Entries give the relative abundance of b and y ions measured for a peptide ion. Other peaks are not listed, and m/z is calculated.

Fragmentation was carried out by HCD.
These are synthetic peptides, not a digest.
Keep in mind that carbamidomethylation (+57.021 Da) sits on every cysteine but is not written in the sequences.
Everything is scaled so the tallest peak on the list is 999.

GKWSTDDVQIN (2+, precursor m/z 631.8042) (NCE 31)
* mass=133.0608; int=501; id=y1
* mass=186.1237; int=338; id=b2
* mass=246.1448; int=369; id=y2
* mass=372.2030; int=89; id=b3
* mass=374.2034; int=62; id=y3
* mass=395.6719; int=103; id=b7++
* mass=445.2061; int=157; id=b8++
* mass=459.2350; int=125; id=b4
* mass=509.2354; int=129; id=b9++
* mass=560.2827; int=46; id=b5
* mass=565.7775; int=37; id=b10++
* mass=675.3097; int=139; id=b6
* mass=703.3257; int=28; id=y6
* mass=790.3366; int=455; id=b7
* mass=804.3734; int=16; id=y7
* mass=889.4050; int=433; id=b8
* mass=1017.4636; int=999; id=b9
* mass=1130.5476; int=99; id=b10

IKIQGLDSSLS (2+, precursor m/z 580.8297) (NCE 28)
* mass=106.0499; int=265; id=y1
* mass=219.1339; int=369; id=y2
* mass=242.1863; int=186; id=b2
* mass=306.1660; int=30; id=y3
* mass=355.2704; int=79; id=b3
* mass=384.7343; int=64; id=b7++
* mass=393.1980; int=28; id=y4
* mass=428.2504; int=40; id=b8++
* mass=471.7664; int=116; id=b9++
* mass=483.3289; int=149; id=b4
* mass=508.2249; int=44; id=y5
* mass=528.3084; int=56; id=b10++
* mass=540.3504; int=55; id=b5
* mass=621.3090; int=9; id=y6
* mass=653.4344; int=174; id=b6
* mass=678.3304; int=67; id=y7
* mass=768.4614; int=126; id=b7
* mass=806.3890; int=37; id=y8
* mass=855.4935; int=88; id=b8
* mass=919.4731; int=68; id=y9
* mass=942.5255; int=999; id=b9
* mass=1047.5681; int=40; id=y10
* mass=1055.6095; int=160; id=b10

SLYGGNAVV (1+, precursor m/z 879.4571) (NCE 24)
* mass=201.1234; int=10; id=b2
* mass=217.1547; int=13; id=y2
* mass=288.1918; int=5; id=y3
* mass=364.1867; int=23; id=b3
* mass=402.2347; int=27; id=y4
* mass=421.2082; int=25; id=b4
* mass=459.2562; int=29; id=y5
* mass=478.2296; int=39; id=b5
* mass=516.2776; int=114; id=y6
* mass=592.2725; int=172; id=b6
* mass=663.3097; int=999; id=b7
* mass=679.3409; int=328; id=y7
* mass=762.3781; int=886; id=b8

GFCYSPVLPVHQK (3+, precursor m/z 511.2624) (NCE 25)
* mass=147.1128; int=17; id=y1
* mass=205.0972; int=168; id=b2
* mass=275.1714; int=30; id=y2
* mass=304.6794; int=297; id=y5++
* mass=361.2214; int=53; id=y6++
* mass=365.1278; int=129; id=b3
* mass=412.2303; int=83; id=y3
* mass=459.2820; int=403; id=y8++
* mass=502.7980; int=195; id=y9++
* mass=528.1911; int=9; id=b4
* mass=584.3297; int=209; id=y10++
* mass=608.3515; int=999; id=y5
* mass=615.2231; int=73; id=b5
* mass=664.3450; int=587; id=y11++
* mass=712.2759; int=59; id=b6
* mass=721.4355; int=219; id=y6
* mass=811.3444; int=215; id=b7
* mass=820.5040; int=31; id=y7
* mass=917.5567; int=256; id=y8
* mass=924.4284; int=17; id=b8
* mass=1004.5887; int=150; id=y9

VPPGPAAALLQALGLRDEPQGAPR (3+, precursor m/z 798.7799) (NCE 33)
* mass=175.1190; int=64; id=y1
* mass=197.1284; int=201; id=b2
* mass=272.1717; int=29; id=y2
* mass=294.1812; int=18; id=b3
* mass=598.3126; int=92; id=y11++
* mass=625.3416; int=116; id=y6
* mass=654.8546; int=36; id=y12++
* mass=690.3731; int=147; id=y13++
* mass=754.3842; int=306; id=y7
* mass=754.4024; int=306; id=y14++
* mass=810.9445; int=451; id=y15++
* mass=867.4865; int=410; id=y16++
* mass=903.0051; int=653; id=y17++
* mass=938.5236; int=519; id=y18++
* mass=974.0422; int=220; id=y19++
* mass=1022.5685; int=276; id=y20++
* mass=1051.0792; int=492; id=y21++
* mass=1099.6056; int=999; id=y22++

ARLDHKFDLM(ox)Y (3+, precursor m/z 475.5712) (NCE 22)
* mass=182.0812; int=407; id=y1
* mass=228.1455; int=3; id=b2
* mass=297.1613; int=29; id=b5++
* mass=329.1166; int=60; id=y2
* mass=361.2088; int=56; id=b6++
* mass=434.7430; int=14; id=b7++
* mass=442.2006; int=13; id=y3
* mass=456.2565; int=145; id=b4
* mass=485.2286; int=31; id=y7++
* mass=492.2565; int=80; id=b8++
* mass=548.7985; int=276; id=b9++
* mass=593.3154; int=40; id=b5
* mass=622.3162; int=999; id=b10++
* mass=677.3347; int=7; id=y10++
* mass=704.2960; int=5; id=y5
* mass=832.3909; int=13; id=y6